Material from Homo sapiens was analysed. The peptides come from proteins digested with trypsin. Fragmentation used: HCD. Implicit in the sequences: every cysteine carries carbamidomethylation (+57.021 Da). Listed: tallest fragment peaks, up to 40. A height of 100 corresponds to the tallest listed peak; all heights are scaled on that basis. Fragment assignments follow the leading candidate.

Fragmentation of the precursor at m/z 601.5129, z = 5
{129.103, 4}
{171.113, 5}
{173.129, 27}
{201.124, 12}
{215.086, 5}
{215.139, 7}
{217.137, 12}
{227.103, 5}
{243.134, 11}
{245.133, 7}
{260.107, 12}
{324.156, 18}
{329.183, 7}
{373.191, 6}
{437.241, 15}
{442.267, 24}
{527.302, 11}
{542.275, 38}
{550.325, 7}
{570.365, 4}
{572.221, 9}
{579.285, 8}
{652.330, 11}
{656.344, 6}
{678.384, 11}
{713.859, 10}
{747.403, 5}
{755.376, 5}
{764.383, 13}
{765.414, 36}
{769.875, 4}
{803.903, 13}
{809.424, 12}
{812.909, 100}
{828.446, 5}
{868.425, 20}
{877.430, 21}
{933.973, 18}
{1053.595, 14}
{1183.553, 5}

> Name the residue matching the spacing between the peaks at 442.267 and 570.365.
The peaks are 128.098 apart, matching lysine (K) with residue mass 128.095.

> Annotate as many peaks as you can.
ion	m/z
y14²⁺	812.909
y14³⁺	542.275
b7	765.414
a2	173.129
y4	442.267
y15²⁺	877.430
y15-H2O²⁺	868.425
y16²⁺	933.973
internal PPE	324.156
internal PPEL	437.241
y9	1053.595
y14-H2O²⁺	803.903
y13²⁺	764.383
internal GAM	260.107
internal ML-CO	217.137
b2	201.124
y9²⁺	527.302
internal EL	243.134
b6	652.330
y12²⁺	713.859
internal PTDEE	572.221
internal ML	245.133
internal PPELI	550.325
internal EL-CO	215.139
b3	329.183
internal IGAM	373.191
y11²⁺	656.344
internal PE	227.103
y7	828.446
y13-H2O²⁺	755.376
b7-H2O	747.403
internal IG	171.113
y5	570.365
y1-H2O	129.103

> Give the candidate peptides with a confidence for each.
SLQPPELIGAMLEPTDEEPKEEKPPTK (prob. 99%)